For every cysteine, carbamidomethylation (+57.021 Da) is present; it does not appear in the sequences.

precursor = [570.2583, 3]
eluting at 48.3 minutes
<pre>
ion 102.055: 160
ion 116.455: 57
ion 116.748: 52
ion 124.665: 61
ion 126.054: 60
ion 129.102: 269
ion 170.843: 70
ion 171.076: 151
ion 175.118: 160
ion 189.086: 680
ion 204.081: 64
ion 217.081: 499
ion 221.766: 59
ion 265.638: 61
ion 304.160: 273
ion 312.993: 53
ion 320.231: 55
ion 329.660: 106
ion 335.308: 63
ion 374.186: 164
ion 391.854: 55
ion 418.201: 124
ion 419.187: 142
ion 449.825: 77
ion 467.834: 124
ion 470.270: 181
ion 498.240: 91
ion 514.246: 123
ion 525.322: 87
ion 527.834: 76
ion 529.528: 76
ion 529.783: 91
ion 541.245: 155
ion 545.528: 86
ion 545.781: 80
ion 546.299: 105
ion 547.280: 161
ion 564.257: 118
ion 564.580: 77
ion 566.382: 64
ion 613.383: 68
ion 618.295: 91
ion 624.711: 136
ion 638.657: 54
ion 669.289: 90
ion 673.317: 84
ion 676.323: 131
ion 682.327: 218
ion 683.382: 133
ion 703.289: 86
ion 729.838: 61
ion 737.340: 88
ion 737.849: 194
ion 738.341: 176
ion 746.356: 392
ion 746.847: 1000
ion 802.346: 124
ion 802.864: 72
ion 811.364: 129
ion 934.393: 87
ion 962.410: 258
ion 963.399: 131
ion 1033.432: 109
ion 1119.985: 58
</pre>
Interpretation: SEEERTTEAEKN[Deamidated]ER
Chance of being right: 99%
Formula: C66H109N21O32
Error: -1.0 ppm
Matched intensity: 50%
Bond coverage: 9 of 13
From protein: Moesin (MSN, P26038)
Protein positions: 504-517
Protein's organism: Homo sapiens
Neutral mass: 1707.753 Da
Fragment annotation: immonium E = 102.055, y1 = 175.118, a2 = 189.086, b2 = 217.081, y2 = 304.160, y5-H2O^2 = 329.660, y6^2 = 374.186, y3 = 419.187, y13^3 = 541.245, y4 = 547.280, precursor-H2O^3 = 564.257, precursor-NH3^3 = 564.580, y11-H2O^2 = 673.317, y5 = 676.323, y11^2 = 682.327, y12^2 = 746.847, y13^2 = 811.364, b8 = 962.410, b9 = 1033.432

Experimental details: Sample: Homo sapiens. The protease used was trypsin. The fragments were produced by HCD.